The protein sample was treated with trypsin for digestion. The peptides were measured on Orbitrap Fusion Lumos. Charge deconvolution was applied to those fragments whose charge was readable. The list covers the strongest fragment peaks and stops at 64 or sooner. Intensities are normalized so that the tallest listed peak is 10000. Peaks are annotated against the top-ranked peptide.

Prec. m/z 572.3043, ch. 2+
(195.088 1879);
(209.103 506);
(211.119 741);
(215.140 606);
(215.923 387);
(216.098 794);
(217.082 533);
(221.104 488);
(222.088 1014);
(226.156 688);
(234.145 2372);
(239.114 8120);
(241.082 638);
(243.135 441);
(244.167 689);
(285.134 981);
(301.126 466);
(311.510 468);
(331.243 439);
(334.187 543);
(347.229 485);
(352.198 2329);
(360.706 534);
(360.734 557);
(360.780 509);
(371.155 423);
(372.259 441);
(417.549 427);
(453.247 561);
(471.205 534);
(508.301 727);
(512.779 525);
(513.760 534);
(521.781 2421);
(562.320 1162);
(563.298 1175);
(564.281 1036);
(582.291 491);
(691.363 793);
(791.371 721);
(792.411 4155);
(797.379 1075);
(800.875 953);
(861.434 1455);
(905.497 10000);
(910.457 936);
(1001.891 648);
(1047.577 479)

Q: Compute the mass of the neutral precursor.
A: (m/z − 1.00728) × 2 = 1142.594 Da.

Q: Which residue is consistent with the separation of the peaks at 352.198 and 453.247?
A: Taking the difference yields 101.049, in agreement with threonine (T), residue mass 101.048.

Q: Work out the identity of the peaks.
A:
y8: 905.497
b2: 239.114
y7: 792.411
y9++: 521.781
y2: 234.145
b3: 352.198
parent-H2O++: 563.298
y5: 562.320
b7: 797.379
b5-H2O: 564.281
b8: 910.457
SQ internal: 216.098
y6: 691.363
a2: 211.119
LT internal: 215.140
b4: 453.247
b3-H2O: 334.187
ES internal: 217.082
y9-H2O++: 512.779
b5: 582.291
b2-H2O: 221.104
y3: 347.229

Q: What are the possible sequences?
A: THLTESQISK (99%)